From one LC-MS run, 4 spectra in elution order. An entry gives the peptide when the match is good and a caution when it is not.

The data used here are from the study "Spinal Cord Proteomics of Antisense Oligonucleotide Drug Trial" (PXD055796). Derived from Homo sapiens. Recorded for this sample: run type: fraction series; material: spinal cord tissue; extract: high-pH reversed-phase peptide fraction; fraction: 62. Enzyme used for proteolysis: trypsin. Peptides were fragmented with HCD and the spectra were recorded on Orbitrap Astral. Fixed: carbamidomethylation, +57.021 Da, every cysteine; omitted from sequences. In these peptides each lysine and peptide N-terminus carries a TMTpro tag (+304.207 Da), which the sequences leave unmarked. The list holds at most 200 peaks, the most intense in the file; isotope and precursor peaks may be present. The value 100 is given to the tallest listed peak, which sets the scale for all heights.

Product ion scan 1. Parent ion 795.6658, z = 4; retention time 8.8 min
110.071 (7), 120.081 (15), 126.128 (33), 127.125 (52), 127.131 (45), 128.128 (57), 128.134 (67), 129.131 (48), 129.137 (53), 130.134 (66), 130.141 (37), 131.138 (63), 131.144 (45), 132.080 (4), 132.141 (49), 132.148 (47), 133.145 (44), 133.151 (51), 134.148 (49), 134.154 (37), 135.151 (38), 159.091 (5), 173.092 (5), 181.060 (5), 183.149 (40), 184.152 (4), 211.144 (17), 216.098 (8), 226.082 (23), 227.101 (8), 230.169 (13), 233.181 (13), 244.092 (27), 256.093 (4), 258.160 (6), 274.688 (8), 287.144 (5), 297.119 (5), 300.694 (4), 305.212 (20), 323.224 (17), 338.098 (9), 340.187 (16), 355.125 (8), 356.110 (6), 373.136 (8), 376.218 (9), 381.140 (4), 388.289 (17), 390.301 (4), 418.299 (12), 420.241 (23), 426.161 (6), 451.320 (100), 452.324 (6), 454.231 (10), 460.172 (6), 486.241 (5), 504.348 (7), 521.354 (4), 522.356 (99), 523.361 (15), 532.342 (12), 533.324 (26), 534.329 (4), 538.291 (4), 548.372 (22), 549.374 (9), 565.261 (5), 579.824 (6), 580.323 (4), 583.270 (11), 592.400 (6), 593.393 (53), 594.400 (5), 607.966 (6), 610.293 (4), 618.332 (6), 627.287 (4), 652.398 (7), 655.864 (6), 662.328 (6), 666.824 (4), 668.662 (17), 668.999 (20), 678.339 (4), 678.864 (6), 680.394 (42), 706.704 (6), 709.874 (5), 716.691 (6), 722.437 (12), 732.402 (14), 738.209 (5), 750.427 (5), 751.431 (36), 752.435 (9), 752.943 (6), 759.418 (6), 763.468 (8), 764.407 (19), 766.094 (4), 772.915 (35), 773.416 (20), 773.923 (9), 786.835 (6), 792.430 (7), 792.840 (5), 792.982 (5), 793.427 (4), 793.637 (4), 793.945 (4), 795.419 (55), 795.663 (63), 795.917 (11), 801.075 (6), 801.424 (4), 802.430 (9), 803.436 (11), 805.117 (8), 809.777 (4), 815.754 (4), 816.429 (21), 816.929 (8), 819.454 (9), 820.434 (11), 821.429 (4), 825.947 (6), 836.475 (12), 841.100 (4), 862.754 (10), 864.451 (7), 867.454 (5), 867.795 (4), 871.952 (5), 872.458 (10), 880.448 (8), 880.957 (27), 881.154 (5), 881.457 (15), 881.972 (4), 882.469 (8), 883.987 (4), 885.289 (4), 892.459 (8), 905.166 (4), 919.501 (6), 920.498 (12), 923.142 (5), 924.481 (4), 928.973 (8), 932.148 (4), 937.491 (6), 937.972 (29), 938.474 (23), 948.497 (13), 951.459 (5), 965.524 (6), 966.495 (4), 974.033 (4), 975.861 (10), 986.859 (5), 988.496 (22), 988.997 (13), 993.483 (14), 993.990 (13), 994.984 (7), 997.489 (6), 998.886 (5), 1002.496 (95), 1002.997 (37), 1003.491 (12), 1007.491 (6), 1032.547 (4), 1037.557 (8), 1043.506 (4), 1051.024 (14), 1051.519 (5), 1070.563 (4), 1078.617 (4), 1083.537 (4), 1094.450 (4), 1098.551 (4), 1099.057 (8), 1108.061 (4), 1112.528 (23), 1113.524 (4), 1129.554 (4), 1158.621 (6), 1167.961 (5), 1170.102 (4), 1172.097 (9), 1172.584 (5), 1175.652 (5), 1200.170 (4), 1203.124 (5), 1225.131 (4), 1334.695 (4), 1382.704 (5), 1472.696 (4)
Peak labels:
* 451.320 = y1
* 522.356 = y2
* 593.393 = y3
* 722.437 = y4
* 836.475 = y5
* 965.524 = y6
* 1078.617 = y7
* 1175.652 = y8
* 709.874 = y10++
* 420.241 = b1
* 533.324 = b2
* 680.394 = b3
* 751.431 = b4
* 997.489 = b6
* 1112.528 = b7
* 772.915 = b8++
* 816.429 = b9++
* 880.957 = b10++
* 937.972 = b11++
* 1002.496 = b12++
* 1051.024 = b13++
* 1172.097 = b15++
* 504.348 = y2-H2O
* 819.454 = y5-NH3
* 948.497 = y6-NH3
* 1158.621 = y8-NH3
* 579.824 = y8-NH3++
* 864.451 = b5-H2O
* 764.407 = b8-NH3++
* 871.952 = b10-H2O++
* 928.973 = b11-H2O++
* 993.483 = b12-H2O++
* 1098.551 = b14-H2O++
* 1099.057 = b14-NH3++
* 652.398 = a3
* 795.419 = p++++
* 183.149 = internal-PI-CO
* 211.144 = internal-PI
* 216.098 = internal-EN-CO
* 226.082 = internal-EN-H2O
* 227.101 = internal-EP
* 244.092 = internal-EN
* 340.187 = internal-EPI
* 355.125 = internal-ENE-H2O
* 373.136 = internal-ENE
* 454.231 = internal-NEPI
* 583.270 = internal-PIENE
* 120.081 = imm(F)
* 305.212 = intact tag
* 126.128 = tag reporter
* 127.125 = tag reporter
* 127.131 = tag reporter
* 128.128 = tag reporter
* 128.134 = tag reporter
* 129.131 = tag reporter
* 129.137 = tag reporter
* 130.134 = tag reporter
* 130.141 = tag reporter
* 131.138 = tag reporter
* 131.144 = tag reporter
* 132.141 = tag reporter
* 132.148 = tag reporter
* 133.145 = tag reporter
* 133.151 = tag reporter
* 134.148 = tag reporter
* 134.154 = tag reporter
* 135.151 = tag reporter
* 184.152 = internal-PI-CO iso1
* 452.324 = y1 iso1
* 523.361 = y2 iso1
* 534.329 = b2 iso1
* 580.323 = y8-NH3++ iso1
* 594.400 = y3 iso1
* 752.435 = b4 iso1
* 773.416 = b8++ iso1
* 773.923 = b8++ iso2
* 795.663 = p++++ iso1
* 795.917 = p++++ iso2
* 816.929 = b9++ iso1
* 872.458 = b10-H2O++ iso1
* 881.457 = b10++ iso1
* 938.474 = b11++ iso1
* 993.990 = b12-H2O++ iso1
* 1002.997 = b12++ iso1
* 1003.491 = b12++ iso2
* 1051.519 = b13++ iso1
* 1113.524 = b7 iso1
Top hit: DIFAMDDKSENEPIENEAAK selected as M+1 - very strong
Intensity explained: 75%
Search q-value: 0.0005
Observed mass: 3178.634 Da (M+1 peak)

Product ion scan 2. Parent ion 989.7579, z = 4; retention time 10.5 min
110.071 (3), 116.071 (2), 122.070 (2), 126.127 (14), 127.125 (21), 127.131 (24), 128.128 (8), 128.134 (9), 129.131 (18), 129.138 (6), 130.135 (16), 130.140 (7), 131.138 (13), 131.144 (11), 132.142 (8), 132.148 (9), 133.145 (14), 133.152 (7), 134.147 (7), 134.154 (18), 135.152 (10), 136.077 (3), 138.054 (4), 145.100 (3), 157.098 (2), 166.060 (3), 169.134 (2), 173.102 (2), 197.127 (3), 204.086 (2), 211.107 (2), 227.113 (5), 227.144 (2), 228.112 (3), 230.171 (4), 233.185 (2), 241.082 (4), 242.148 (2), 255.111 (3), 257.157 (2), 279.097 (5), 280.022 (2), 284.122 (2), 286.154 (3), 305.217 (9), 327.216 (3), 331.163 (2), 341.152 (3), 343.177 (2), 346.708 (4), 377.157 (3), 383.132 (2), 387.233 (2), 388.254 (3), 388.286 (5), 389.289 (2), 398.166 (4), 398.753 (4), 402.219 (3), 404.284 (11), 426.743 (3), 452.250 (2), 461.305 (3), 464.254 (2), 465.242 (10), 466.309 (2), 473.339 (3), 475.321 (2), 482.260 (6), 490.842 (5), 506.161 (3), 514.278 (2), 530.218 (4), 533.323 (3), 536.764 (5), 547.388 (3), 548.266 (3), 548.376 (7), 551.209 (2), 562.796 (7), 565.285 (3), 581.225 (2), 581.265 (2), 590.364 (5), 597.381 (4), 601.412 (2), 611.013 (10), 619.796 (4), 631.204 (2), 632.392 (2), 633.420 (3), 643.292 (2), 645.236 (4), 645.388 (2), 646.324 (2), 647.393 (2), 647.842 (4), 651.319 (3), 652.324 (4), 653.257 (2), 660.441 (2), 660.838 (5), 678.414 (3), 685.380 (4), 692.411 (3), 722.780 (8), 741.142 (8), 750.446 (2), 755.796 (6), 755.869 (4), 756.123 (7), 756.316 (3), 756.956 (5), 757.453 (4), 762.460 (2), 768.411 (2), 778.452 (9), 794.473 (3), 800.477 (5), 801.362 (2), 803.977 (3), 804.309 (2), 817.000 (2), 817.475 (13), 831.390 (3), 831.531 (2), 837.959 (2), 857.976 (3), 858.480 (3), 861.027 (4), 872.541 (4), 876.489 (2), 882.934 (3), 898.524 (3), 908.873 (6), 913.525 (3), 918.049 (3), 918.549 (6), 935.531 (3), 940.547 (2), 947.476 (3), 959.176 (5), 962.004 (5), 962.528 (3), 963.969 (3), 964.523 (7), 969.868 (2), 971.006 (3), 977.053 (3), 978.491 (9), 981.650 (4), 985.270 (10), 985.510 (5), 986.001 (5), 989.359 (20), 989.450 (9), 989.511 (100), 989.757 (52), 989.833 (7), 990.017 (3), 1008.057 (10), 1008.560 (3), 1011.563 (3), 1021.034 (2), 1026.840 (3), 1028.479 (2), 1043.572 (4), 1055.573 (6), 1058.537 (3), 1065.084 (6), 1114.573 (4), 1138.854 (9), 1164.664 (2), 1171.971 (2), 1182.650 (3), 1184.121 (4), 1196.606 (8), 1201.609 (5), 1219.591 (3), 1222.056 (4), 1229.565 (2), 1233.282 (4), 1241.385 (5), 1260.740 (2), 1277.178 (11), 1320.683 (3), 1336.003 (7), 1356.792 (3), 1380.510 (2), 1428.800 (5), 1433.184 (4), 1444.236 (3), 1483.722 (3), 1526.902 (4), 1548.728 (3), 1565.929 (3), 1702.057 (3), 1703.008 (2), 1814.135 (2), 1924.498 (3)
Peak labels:
* 548.376 = y2
* 490.842 = y3++
* 678.414 = y6++
* 404.284 = b1
* 590.364 = b2
* 778.452 = b4
* 1320.683 = b9
* 1055.573 = y13-NH3++
* 750.446 = a4
* 136.077 = imm(Y)
* 305.217 = intact tag
* 126.127 = tag reporter
* 127.125 = tag reporter
* 127.131 = tag reporter
* 128.128 = tag reporter
* 128.134 = tag reporter
* 129.131 = tag reporter
* 129.138 = tag reporter
* 130.135 = tag reporter
* 130.140 = tag reporter
* 131.138 = tag reporter
* 131.144 = tag reporter
* 132.142 = tag reporter
* 132.148 = tag reporter
* 133.145 = tag reporter
* 133.152 = tag reporter
* 134.147 = tag reporter
* 134.154 = tag reporter
* 135.152 = tag reporter
Top hit: VWTSGQVEEYDLDADDINSRVEM[Oxidation]KPK selected as M+3 - very weak; alternatively VWTSGQVEEYDLDADDIN[Deamidated]SRVEM[Oxidation]KPK selected as M+2 - very weak; alternatively VWTSGQ[Deamidated]VEEYDLDADDINSRVEM[Oxidation]KPK selected as M+2 - very weak
The 1 Da shift has two readings: isotope or deamidation.
Observed mass: 3955.002 Da (M+3 peak)

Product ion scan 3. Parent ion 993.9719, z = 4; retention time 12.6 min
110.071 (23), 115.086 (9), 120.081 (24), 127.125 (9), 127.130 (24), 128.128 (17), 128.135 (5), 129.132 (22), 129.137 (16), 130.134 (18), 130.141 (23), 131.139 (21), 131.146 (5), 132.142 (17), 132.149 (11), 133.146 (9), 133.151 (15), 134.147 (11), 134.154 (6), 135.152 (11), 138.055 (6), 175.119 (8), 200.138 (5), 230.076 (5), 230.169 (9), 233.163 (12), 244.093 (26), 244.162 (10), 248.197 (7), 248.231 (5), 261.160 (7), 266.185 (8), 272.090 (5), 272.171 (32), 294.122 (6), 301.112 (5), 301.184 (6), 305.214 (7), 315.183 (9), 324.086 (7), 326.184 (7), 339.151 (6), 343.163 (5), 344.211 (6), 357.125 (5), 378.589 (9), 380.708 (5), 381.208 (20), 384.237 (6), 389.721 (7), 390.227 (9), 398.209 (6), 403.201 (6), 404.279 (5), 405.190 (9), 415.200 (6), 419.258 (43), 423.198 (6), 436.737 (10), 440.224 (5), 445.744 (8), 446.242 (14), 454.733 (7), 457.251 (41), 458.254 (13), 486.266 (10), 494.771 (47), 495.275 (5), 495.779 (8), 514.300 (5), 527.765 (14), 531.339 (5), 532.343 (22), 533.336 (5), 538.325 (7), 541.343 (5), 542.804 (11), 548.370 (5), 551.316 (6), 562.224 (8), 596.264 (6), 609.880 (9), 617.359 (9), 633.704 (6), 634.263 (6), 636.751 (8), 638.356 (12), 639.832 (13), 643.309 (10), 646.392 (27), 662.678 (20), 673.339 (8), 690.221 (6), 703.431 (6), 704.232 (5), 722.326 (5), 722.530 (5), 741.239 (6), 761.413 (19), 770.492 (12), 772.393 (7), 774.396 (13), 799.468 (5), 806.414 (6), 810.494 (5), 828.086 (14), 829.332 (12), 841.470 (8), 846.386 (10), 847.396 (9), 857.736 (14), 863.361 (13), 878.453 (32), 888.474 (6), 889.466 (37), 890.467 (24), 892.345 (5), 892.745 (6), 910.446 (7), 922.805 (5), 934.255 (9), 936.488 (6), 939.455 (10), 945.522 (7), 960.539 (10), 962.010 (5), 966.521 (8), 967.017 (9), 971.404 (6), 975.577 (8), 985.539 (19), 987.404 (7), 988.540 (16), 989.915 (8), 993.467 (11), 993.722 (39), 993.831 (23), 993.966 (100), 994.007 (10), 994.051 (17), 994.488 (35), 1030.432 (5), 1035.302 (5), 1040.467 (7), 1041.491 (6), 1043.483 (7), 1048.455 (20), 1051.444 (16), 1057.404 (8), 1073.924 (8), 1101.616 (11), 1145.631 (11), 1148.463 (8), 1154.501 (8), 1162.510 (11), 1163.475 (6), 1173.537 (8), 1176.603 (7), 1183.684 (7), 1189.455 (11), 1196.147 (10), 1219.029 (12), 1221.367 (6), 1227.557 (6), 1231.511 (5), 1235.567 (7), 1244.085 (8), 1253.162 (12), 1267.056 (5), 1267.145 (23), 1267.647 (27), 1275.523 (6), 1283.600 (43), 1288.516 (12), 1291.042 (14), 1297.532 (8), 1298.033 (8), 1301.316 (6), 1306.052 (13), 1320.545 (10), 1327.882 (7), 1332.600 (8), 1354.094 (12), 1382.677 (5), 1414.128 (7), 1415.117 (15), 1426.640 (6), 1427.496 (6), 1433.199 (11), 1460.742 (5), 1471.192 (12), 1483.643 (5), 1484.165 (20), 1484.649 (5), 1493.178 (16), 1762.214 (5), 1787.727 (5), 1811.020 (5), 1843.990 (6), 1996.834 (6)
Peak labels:
* 175.119 = y1
* 272.171 = y2
* 419.258 = b1
* 532.343 = b2
* 646.392 = b3
* 761.413 = b4
* 889.466 = b5
* 988.540 = b6
* 1101.616 = b7
* 966.521 = b14++
* 1267.145 = b19++
* 326.184 = y3-NH3
* 440.224 = y4-H2O
* 987.404 = y8-NH3
* 1189.455 = y10-NH3
* 1426.640 = y24-H2O++
* 1483.643 = y25-NH3++
* 960.539 = a6
* 993.467 = p++++
* 343.163 = internal-LND
* 120.081 = imm(F)
* 305.214 = intact tag
* 127.125 = tag reporter
* 127.130 = tag reporter
* 128.128 = tag reporter
* 128.135 = tag reporter
* 129.132 = tag reporter
* 129.137 = tag reporter
* 130.134 = tag reporter
* 130.141 = tag reporter
* 131.139 = tag reporter
* 131.146 = tag reporter
* 132.142 = tag reporter
* 132.149 = tag reporter
* 133.146 = tag reporter
* 133.151 = tag reporter
* 134.147 = tag reporter
* 134.154 = tag reporter
* 135.152 = tag reporter
* 890.467 = b5 iso1
* 967.017 = b14++ iso1
* 993.722 = p++++ iso1
* 993.966 = p++++ iso2
* 1267.647 = b19++ iso1
Top hit: NLNDQVLFIDQGNRPLFEDMTDSDCRDN[Deamidated]APR selected as M+2 - moderate; alternatively NLNDQVLFIDQGN[Deamidated]RPLFEDMTDSDCRDNAPR selected as M+2 - very weak
Observed mass: 3971.858 Da (M+2 peak)

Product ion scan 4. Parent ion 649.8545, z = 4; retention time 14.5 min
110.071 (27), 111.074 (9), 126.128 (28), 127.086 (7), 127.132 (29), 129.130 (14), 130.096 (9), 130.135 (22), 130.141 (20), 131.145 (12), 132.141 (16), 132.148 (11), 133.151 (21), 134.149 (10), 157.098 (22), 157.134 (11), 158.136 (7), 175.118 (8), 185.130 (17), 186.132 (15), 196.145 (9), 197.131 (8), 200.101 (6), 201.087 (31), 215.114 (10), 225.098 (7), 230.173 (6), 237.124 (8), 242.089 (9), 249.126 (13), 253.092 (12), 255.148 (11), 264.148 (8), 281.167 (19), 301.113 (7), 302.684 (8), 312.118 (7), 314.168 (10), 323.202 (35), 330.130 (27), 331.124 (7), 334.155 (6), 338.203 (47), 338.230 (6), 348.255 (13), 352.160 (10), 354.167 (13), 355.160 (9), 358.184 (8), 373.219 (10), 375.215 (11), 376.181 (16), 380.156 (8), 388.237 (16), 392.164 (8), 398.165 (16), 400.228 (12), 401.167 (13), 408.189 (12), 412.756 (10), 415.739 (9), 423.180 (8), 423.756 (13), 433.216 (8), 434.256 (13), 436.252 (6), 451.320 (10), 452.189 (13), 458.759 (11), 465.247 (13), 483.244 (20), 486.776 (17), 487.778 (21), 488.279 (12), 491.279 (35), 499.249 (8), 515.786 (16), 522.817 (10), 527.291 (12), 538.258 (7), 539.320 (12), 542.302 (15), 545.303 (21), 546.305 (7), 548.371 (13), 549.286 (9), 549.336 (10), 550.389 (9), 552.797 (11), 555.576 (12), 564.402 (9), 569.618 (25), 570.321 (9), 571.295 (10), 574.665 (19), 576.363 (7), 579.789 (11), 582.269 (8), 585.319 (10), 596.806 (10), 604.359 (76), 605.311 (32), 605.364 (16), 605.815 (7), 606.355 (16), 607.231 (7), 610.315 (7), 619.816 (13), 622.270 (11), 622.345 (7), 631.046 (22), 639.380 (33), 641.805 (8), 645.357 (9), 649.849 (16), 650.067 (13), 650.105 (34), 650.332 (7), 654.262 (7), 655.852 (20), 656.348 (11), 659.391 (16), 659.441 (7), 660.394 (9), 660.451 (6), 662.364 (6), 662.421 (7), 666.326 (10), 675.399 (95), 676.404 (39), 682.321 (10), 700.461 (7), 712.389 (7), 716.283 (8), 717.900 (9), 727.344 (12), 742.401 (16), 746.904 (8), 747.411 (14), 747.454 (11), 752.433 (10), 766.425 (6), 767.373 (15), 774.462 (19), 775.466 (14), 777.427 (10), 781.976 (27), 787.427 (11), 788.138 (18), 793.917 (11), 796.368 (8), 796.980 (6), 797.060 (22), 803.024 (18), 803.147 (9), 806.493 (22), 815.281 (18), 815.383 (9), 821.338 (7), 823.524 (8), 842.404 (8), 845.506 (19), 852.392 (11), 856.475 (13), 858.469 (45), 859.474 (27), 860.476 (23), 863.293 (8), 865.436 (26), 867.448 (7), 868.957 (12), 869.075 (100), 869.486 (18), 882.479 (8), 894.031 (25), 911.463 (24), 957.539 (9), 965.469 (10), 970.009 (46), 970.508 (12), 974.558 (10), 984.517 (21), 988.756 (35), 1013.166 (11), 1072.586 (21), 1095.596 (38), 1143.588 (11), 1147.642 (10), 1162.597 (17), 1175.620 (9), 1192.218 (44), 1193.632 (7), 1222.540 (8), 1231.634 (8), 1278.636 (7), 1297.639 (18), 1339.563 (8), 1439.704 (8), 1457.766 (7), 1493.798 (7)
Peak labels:
* 175.118 = y1
* 373.219 = y3
* 545.303 = y5
* 787.427 = y7
* 858.469 = y8
* 957.539 = y9
* 605.311 = y11++
* 746.904 = y14++
* 911.463 = y17++
* 434.256 = b1
* 491.279 = b2
* 604.359 = b3
* 675.399 = b4
* 774.462 = b5
* 845.506 = b6
* 974.558 = b7
* 869.486 = b14++
* 1162.597 = b20++
* 255.148 = y2-NH3
* 527.291 = y5-H2O
* 264.148 = y5-H2O++
* 596.806 = y11-NH3++
* 867.448 = y16-NH3++
* 1072.586 = y21-H2O++
* 576.363 = a3
* 645.357 = p-NH3++++
* 312.118 = internal-AEE-H2O
* 314.168 = internal-EAL
* 330.130 = internal-AEE
* 352.160 = internal-VDH
* 401.167 = internal-AEEA
* 465.247 = internal-LVDH
* 110.071 = imm(H)
* 126.128 = tag reporter
* 127.132 = tag reporter
* 129.130 = tag reporter
* 130.135 = tag reporter
* 130.141 = tag reporter
* 131.145 = tag reporter
* 132.141 = tag reporter
* 132.148 = tag reporter
* 133.151 = tag reporter
* 134.149 = tag reporter
* 546.305 = y5 iso1
* 605.364 = b3 iso1
* 605.815 = y11++ iso1
* 676.404 = b4 iso1
* 747.411 = y14++ iso1
* 775.466 = b5 iso1
* 859.474 = y8 iso1
* 860.476 = y8 iso2
Top hit: EGLAVAEEALVDHVAELTATPR selected as M+1 - very strong
Intensity explained: 33%
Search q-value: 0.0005
Observed mass: 2595.389 Da (M+1 peak)